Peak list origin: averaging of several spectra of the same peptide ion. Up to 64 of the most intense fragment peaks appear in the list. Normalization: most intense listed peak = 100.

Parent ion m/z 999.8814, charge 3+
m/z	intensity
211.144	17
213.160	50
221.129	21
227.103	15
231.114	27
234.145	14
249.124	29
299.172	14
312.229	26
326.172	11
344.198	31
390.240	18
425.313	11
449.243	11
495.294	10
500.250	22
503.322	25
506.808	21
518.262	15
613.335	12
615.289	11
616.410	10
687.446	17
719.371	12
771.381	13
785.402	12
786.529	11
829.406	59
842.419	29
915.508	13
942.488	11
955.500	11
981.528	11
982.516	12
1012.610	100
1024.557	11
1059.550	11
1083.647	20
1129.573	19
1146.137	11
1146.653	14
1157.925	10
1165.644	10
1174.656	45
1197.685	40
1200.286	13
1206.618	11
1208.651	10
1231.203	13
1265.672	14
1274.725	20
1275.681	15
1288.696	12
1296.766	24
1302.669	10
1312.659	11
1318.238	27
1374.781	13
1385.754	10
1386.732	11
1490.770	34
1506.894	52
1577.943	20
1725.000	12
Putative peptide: FTISSIGGLGTTHFAPIVN(+0.98)APEVAILGVSK (good)
Elemental formula: C138H221N33O41
Theoretical neutral mass: 2996.6223 Da
Intensity explained: 36%
Backbone bonds with an ion: 11 of 29
From protein: Dihydrolipoyllysine-residue acetyltransferase component of pyruvate dehydrogenase complex (aceF, P06959)
Organism: Escherichia coli
Residues whose order the peaks leave open: F1-T2, I3-S4, S5-G7, G8-A15, P16-N19, P21-V23, G27-V28, S29-K30
Interpreted peaks:
221.129  a2
231.114  b2-H2O
234.145  y2
249.124  b2
326.172  internal-PEV
344.198  b3-H2O
390.240  y4
449.243  b4
503.322  y5
506.808  y10(2+)
518.262  b5-H2O
616.410  y6
687.446  y7
785.402  b16-H2O(2+)
915.508  b10-H2O
1012.610  y10
1024.557  y20-NH3(2+)
1083.647  y11
1146.653  y23(2+)
1490.770  b15

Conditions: This sample is of Escherichia coli origin. MS2 fragmentation method: HCD.